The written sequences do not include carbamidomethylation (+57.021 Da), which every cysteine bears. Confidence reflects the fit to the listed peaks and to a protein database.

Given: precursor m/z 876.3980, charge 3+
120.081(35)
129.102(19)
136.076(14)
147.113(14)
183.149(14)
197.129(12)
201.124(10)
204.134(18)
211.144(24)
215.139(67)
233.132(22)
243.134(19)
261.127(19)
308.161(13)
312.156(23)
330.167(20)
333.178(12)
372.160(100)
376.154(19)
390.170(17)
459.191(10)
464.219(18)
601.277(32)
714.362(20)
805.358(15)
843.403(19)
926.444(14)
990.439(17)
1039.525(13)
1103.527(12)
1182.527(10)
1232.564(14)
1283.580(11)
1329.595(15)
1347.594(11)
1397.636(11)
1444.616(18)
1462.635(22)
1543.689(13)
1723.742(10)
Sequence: EIM(ox)LDTLADFNDELM(ox)ELHMEGK isolated at M+1 0.90
Molecular formula: C111H176N26O41S3
Theoretical neutral mass: 2625.1648 Da
Bonds covered: 14 of 21
Neutral mass: 2626.172 Da (M+1 peak)
Fragment ions:
ion	m/z
Imm-F	120.08
y1-H2O+	129.10
y1+	147.11
y2+	204.13
a2+	215.14
int. IM(ox)-CO	233.13
b2+	243.13
int. IM(ox)	261.13
int. LDT-H2O	312.16
int. LDT	330.17
y3+	333.18
b3-H2O+	372.16
int. M(ox)LD	376.15
b3+	390.17
y4+	464.22
y5+	601.28
y6+	714.36
y7+	843.40
y8-CH4SO+	926.44
y8+	990.44
y9-CH4SO+	1039.53
y9+	1103.53
y10+	1232.56
y11-CH4SO+	1283.58
y11-H2O+	1329.60
y11+	1347.59
y12-CH4SO+	1397.64
y12-NH3+	1444.62
y14+	1723.74

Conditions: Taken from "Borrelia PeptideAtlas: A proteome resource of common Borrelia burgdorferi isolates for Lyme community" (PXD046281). Species: Borreliella burgdorferi. Sample conditions: run type: fraction series; strain: B31-5A4; extract: total proteome, high pH reversed-phase fractionation; fraction: fraction 1.